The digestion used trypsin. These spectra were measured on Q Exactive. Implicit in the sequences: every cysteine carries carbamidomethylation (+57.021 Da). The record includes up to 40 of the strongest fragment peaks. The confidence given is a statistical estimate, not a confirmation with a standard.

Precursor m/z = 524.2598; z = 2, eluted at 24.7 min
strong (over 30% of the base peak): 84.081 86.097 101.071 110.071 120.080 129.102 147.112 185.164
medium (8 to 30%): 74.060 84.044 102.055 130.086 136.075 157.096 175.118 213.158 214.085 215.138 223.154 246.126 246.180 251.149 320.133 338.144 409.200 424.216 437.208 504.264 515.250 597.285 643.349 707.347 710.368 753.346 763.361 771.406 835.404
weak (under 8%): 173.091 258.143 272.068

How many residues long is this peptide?
The peptide has 9 residues.

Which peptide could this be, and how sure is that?
1. EAHISSFEK [almost certain, 99%]

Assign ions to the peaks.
{"129.10": "y1-H2O", "86.10": "imm L/I", "110.07": "imm H", "147.11": "y1", "84.08": "imm K-NH3", "120.08": "imm F", "130.09": "y1-NH3", "84.04": "imm E-H2O", "102.06": "a1", "597.29": "y5", "424.22": "y7^2", "338.14": "b3", "320.13": "b3-H2O", "515.25": "p-H2O^2", "710.37": "y6", "251.15": "internal-HI", "223.15": "internal-HI-CO", "173.09": "a2", "258.14": "y2-H2O"}